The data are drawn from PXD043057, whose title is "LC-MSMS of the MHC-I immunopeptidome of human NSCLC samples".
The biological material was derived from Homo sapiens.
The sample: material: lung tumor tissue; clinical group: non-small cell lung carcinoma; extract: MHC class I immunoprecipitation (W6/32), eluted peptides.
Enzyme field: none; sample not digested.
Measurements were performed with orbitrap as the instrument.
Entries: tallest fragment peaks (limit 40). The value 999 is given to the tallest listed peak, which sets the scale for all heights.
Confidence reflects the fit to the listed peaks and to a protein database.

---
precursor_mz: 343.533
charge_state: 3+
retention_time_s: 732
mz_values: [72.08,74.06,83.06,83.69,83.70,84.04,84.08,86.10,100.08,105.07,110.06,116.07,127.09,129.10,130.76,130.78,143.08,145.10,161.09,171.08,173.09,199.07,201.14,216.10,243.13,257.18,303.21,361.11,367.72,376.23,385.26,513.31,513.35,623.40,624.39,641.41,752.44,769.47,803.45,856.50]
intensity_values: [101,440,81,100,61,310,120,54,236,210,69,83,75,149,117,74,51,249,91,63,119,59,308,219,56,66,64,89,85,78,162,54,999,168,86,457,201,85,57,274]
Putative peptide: ATSQQPLRK
Confidence: 99%
Formula: C43H77N15O14 | Theoretical neutral mass: 1027.5774 Da | Intensity explained: 61% | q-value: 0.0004 | Protein's organism: Homo sapiens | Precursor neutral mass: 1027.577 Da | Residues whose order the peaks leave open: A1-T2, P6-L7
Peak identities: y1²⁺ at 74.06 | y2 at 303.21 | y4 at 513.35 | y4²⁺ at 257.18 | y5 at 641.41 | y6 at 769.47 | y7 at 856.50 | b2 at 173.09 | y1-H2O at 129.10 | y5-NH3 at 624.39 | y6-NH3 at 752.44 | a2 at 145.10 | int SQ at 216.10 | Q-NH3 immonium at 84.04 | K-NH3 immonium at 84.08 | L/I immonium at 86.10